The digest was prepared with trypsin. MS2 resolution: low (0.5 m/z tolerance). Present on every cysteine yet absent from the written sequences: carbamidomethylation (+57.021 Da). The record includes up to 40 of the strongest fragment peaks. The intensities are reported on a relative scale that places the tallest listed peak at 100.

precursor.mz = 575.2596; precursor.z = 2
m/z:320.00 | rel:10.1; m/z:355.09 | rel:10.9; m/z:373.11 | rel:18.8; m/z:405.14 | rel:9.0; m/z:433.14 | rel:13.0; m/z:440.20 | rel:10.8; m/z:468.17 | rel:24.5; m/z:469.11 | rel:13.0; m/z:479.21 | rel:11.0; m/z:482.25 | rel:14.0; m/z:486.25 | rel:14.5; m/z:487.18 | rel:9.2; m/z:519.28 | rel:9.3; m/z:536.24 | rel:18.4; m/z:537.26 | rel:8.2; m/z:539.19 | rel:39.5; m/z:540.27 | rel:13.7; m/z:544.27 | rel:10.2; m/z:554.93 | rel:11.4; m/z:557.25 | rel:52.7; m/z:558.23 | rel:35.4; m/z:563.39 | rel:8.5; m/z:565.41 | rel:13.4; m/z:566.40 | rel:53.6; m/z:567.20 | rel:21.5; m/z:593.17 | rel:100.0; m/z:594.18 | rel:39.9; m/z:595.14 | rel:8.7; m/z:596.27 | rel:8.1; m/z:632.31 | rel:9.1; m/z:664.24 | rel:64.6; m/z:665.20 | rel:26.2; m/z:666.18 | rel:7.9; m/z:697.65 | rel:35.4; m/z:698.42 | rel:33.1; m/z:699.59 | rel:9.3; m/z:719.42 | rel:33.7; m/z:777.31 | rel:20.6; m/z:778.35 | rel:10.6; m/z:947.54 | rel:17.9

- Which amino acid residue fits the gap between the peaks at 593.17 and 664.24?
  The residue matching the gap of 71.07 is alanine (A), residue mass 71.04.

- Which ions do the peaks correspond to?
  y4 = 479.21, y5 +G = 536.24, y6 +G = 593.17, y7 +A = 664.24, y8 +L = 777.31, y9 2+ +W = 482.25, b3 +EGW = 373.11, b4 +L = 486.25, b5 +A = 557.25, y3-NH3 = 405.14, b3-H2O = 355.09, b4-H2O = 468.17, b5-H2O = 539.19, precursor-H2O 2+ = 566.40, y5 isotope = 537.26, b5-H2O isotope = 540.27, y6 isotope = 594.18, y7 isotope = 665.20, y8 isotope = 778.35

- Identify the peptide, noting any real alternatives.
  * EGWLAGGGCSR | 99%

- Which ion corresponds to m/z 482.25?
  m/z 482.25, ion y9 2+, the last 9 residues (WLAGGGCSR), charge 2+.

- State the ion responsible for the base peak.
  m/z 593.17, ion y6, the last 6 residues (GGGCSR), charge 1+.